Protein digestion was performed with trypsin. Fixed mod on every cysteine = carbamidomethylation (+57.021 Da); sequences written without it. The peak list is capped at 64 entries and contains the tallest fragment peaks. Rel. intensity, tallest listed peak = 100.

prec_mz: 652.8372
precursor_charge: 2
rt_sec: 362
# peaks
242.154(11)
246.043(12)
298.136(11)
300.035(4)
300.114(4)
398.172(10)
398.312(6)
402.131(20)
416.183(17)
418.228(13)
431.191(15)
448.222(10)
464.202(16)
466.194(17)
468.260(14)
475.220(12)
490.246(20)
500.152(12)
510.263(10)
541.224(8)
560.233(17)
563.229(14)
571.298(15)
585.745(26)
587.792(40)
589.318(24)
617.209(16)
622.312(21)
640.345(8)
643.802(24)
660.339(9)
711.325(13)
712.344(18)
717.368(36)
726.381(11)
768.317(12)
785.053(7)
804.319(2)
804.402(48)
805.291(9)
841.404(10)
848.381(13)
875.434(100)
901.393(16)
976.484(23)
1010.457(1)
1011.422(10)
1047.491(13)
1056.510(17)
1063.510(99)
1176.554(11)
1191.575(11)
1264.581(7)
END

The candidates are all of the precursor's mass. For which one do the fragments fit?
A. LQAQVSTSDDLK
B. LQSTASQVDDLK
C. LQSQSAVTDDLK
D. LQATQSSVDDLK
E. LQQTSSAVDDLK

Option B. The b and y ions that match come to 4 for A, 9 for B, 5 for C, 5 for D and 5 for E.

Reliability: 99%
Matched peaks: 242.154: b2, 490.246: y4, 571.298: y5-H2O, 587.792: y11-NH3++, 589.318: y5, 717.368: y6, 804.402: y7, 875.434: y8, 976.484: y9, 1063.510: y10, 1191.575: y11